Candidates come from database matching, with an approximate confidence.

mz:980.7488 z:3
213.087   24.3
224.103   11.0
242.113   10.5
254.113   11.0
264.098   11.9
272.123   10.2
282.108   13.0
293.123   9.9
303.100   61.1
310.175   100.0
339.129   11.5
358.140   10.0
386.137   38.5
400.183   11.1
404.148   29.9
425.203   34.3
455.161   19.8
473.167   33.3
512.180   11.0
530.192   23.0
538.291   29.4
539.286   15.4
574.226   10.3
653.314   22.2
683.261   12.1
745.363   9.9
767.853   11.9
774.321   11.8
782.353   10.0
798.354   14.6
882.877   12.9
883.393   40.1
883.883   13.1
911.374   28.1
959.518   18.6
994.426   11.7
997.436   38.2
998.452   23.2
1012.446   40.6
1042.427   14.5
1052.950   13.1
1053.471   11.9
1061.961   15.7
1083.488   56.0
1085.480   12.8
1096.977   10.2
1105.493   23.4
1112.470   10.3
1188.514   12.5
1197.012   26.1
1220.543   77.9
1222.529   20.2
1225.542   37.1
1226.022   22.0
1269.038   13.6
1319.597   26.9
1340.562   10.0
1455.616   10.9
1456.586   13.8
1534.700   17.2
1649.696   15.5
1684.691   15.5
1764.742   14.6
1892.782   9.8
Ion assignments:
- 224.10: SGP-H2O internal
- 242.11: SGP internal
- 254.11: PSS-H2O internal
- 272.12: PSS internal
- 303.10: b2
- 310.18: y2
- 386.14: b3-H2O
- 400.18: PSSQ internal
- 404.15: b3
- 425.20: y3
- 473.17: b4-H2O
- 530.19: b5-H2O
- 538.29: y4
- 653.31: y5
- 767.85: y13²⁺
- 782.35: y6
- 882.88: y15²⁺
- 883.39: y7
- 994.43: y8-H2O
- 997.44: y17²⁺
- 1012.45: y8
- 1052.95: y18-NH3²⁺
- 1083.49: y9
- 1188.51: y21-NH3²⁺
- 1197.01: y21²⁺
- 1220.54: y10
- 1225.54: y22²⁺
- 1269.04: y23²⁺
- 1319.60: y11
- 1534.70: y13
- 1649.70: y14
- 1764.74: y15
- 1892.78: y16
Peptide matches: {"(+42.01)-METSGPSSQTQDDSQVHAETEDLDYK": "99%"}
Calculated monoisotopic mass: 2939.2251 Da; Explained intensity: 66%; Bonds covered: 19 of 25; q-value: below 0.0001; Taxon: Canis lupus; Precursor neutral mass: 2939.225 Da

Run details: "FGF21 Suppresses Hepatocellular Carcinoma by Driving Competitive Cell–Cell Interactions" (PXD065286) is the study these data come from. Organism(s): Canis lupus familiaris. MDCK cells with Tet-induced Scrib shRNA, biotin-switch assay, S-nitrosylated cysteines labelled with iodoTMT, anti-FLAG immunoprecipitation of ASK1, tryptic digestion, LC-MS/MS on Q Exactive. Conditions of this sample: strain: MDCK; material: cells; genotype: FLAG-tagged ASK1 stable expression with tetracycline-inducible Scrib shRNA; extract: biotin switch, anti-FLAG immunoprecipitation of ASK1, trypsin digest. Protein cleavage by trypsin. Data were collected on Q Exactive.